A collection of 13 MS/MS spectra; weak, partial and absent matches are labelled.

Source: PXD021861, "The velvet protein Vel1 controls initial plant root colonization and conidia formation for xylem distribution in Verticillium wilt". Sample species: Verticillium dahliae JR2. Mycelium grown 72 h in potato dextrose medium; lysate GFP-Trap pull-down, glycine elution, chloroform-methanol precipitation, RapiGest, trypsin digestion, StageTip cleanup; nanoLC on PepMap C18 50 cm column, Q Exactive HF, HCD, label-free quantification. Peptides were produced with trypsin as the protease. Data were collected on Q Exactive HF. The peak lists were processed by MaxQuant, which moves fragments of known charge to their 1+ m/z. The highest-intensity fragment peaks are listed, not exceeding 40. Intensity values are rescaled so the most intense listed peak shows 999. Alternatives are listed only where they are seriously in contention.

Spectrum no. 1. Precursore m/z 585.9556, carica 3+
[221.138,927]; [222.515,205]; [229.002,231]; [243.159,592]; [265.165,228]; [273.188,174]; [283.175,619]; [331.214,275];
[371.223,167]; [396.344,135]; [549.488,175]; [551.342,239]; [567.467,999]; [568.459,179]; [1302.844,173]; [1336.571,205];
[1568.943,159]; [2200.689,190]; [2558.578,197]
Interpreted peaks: none
Best candidate: none found
Measured neutral mass: 1754.845 Da

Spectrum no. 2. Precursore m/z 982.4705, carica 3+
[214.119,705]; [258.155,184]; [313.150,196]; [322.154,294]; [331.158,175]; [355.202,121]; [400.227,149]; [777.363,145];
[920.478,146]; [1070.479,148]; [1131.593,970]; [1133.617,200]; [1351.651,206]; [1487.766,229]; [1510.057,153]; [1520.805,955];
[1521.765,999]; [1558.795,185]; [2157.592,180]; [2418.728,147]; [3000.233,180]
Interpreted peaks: none
Best candidate: no peptide assigned
Measured neutral mass: 2944.390 Da

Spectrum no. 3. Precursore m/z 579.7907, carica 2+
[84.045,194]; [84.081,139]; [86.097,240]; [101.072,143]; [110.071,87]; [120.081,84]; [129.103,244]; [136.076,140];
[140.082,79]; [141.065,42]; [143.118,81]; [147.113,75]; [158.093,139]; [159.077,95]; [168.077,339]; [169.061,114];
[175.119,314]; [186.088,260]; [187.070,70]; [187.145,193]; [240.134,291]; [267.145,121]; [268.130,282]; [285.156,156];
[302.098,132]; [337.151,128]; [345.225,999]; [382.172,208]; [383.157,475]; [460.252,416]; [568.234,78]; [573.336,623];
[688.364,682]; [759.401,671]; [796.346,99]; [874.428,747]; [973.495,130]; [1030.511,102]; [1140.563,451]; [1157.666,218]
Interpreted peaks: none
Best candidate: not identified
Measured neutral mass: 1157.567 Da

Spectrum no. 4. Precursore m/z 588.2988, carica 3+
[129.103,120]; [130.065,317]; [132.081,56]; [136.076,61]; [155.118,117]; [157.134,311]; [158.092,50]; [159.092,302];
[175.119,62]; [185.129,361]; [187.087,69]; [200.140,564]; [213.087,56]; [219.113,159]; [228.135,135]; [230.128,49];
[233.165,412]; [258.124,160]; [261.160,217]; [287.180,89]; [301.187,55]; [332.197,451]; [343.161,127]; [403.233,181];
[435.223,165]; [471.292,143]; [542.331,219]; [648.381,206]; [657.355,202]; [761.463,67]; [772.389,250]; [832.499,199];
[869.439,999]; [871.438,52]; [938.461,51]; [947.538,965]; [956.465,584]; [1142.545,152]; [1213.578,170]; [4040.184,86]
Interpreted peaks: none
Best candidate: no confident match
Measured neutral mass: 1761.875 Da

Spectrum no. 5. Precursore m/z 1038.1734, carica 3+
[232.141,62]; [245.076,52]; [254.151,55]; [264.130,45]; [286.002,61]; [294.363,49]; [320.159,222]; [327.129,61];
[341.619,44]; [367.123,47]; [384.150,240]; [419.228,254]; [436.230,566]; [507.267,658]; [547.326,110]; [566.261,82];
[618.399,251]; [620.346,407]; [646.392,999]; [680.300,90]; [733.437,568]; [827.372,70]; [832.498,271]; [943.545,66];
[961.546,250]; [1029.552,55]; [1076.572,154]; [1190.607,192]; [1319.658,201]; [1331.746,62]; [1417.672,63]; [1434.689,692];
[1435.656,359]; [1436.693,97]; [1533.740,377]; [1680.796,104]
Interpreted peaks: none
Best candidate: none found
Measured neutral mass: 3111.498 Da

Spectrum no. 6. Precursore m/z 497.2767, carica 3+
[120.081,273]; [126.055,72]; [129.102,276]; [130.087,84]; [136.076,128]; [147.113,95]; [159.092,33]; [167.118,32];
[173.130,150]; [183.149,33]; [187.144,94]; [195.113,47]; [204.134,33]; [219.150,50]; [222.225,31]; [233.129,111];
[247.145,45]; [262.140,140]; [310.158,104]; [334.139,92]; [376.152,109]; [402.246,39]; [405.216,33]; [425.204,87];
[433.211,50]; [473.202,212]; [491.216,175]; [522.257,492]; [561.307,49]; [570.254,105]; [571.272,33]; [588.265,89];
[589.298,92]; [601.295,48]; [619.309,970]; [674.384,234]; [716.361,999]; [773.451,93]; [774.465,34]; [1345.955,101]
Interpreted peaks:
y1 +K 147.113
y2 +D 262.140
y3 +Y 425.204
y4 +P 522.257
y5 +P 619.309
y5++ 310.158
y6 +P 716.361
b6 674.384
b7 +V 773.451
y1-H2O 129.102
y1-NH3 130.087
y5-H2O 601.295
int(PP-CO) 167.118
int(PP) 195.113
int(VF-CO) 219.150
int(VF) 247.145
int(FEG) 334.139
int(PYD) 376.152
int(VFEG) 433.211
int(PPYD) 473.202
int(PPPYD) 570.254
imm F 120.081
imm Y 136.076
Best candidate: LKVFEGVPPPYDK selected as M+1 90%
Elemental formula: C72H109N15O19 | Monoisotopic mass: 1487.8024 Da | Backbone bonds with an ion: 7 of 12 | Measured neutral mass: 1488.808 Da (M+1 peak) | Stretches of unproven order: L1-G6

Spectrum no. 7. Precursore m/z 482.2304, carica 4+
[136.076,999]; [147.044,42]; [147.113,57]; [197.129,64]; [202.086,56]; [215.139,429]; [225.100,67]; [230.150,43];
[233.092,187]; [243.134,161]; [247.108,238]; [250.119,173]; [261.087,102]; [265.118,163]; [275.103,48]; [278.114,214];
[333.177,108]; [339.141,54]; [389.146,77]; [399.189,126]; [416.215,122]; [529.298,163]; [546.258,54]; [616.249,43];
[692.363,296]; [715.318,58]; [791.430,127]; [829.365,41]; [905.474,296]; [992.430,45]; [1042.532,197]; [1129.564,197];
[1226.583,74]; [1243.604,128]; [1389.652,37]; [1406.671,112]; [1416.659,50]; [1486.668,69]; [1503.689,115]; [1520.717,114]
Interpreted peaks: none
Best candidate: none found
Measured neutral mass: 1924.892 Da

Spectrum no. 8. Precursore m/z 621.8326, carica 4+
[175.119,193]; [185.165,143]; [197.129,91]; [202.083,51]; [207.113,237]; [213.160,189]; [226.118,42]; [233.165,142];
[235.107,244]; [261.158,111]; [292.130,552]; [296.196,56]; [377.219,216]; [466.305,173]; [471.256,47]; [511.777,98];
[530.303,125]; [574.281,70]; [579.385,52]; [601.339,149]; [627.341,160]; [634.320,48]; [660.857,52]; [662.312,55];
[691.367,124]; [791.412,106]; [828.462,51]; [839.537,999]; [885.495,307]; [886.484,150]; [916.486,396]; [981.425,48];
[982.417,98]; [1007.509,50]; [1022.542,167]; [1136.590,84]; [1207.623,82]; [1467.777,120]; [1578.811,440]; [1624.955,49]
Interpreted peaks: none
Best candidate: no peptide assigned
Measured neutral mass: 2483.301 Da

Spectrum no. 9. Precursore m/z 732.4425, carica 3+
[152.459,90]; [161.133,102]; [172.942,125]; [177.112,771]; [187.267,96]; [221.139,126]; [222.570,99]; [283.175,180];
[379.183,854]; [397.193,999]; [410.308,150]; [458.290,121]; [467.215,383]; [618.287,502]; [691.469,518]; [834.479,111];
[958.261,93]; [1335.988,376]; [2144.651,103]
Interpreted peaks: none
Best candidate: no peptide assigned
Measured neutral mass: 2194.306 Da

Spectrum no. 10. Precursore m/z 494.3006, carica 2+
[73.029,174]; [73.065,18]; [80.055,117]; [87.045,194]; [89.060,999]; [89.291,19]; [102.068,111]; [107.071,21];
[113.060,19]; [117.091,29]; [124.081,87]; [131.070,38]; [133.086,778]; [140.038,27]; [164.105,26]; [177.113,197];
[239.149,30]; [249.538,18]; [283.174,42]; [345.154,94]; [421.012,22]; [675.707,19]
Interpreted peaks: none
Best candidate: no confident match
Measured neutral mass: 986.587 Da

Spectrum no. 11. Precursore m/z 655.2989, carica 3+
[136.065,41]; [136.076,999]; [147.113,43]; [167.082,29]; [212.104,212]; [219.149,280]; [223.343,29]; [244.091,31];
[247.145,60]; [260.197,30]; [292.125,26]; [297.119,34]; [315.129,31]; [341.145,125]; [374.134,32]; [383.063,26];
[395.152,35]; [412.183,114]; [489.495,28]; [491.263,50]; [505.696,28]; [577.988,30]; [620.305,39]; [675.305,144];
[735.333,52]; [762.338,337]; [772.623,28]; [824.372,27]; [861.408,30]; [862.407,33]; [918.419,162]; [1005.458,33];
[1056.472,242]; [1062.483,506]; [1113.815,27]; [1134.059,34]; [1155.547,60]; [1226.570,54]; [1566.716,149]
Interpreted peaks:
y1 +K 147.113
y5 675.305
y15++ 918.419
b2 +QD 244.091
b3 +A 315.129
b9 1005.458
b3-H2O 297.119
imm Y 136.076
Best candidate: QDALDDIYAHFDEFHK 80%; else none of these 20%
Measured neutral mass: 1962.875 Da

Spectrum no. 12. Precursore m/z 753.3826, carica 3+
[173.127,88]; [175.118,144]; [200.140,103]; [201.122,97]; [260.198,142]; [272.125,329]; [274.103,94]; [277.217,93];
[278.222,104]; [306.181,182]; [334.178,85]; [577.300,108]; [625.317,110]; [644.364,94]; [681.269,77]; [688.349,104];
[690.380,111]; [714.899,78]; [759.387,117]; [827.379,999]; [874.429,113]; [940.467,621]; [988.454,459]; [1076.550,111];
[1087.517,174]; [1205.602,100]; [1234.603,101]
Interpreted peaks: none
Best candidate: not identified
Measured neutral mass: 2257.126 Da

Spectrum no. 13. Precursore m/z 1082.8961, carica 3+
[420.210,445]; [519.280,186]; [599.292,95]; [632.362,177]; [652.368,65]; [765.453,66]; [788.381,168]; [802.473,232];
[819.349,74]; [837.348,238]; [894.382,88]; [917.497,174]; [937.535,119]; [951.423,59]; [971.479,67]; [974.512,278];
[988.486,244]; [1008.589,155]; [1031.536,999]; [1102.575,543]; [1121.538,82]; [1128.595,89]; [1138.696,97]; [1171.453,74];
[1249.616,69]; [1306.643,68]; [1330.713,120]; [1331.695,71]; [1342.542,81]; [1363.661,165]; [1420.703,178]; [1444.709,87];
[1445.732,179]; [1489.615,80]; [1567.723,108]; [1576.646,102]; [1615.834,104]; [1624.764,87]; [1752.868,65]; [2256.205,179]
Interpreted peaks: none
Best candidate: unknown
Measured neutral mass: 3245.666 Da